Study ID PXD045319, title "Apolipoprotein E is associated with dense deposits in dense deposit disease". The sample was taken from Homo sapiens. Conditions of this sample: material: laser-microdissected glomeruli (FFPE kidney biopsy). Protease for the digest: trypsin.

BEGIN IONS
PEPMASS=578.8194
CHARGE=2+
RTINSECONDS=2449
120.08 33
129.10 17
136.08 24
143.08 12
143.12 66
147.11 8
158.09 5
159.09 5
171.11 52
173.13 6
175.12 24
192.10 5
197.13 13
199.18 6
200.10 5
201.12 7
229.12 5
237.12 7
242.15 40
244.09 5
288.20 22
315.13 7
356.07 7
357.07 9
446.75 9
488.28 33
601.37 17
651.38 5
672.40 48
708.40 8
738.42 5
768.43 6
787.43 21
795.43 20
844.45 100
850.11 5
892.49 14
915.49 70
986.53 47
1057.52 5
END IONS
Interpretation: GLAAGDAIAEIR
Estimated probability: 99%
Runners-up: none in contention
Modifications: none | Elemental formula: C49H85N15O17 | Calculated mass: 1155.6248 Da | Precursor mass error: -0.5 ppm | Matched intensity: 72% | Cleavages seen: 9 of 11 | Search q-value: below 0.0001 | Protein match: Dual specificity protein phosphatase 23 (DUSP23, Q9BVJ7) | Taxon: Homo sapiens
Peaks accounted for:
844.45 → y8
915.49 → y9
143.12 → a2
171.11 → b2
672.40 → y6
986.53 → y10
242.15 → b3
488.28 → y4
175.12 → y1
288.20 → y2
787.43 → y7
601.37 → y5
143.08 → internal-AA
315.13 → internal-AAGD
200.10 → internal-AAG
244.09 → internal-AGD
158.09 → y1-NH3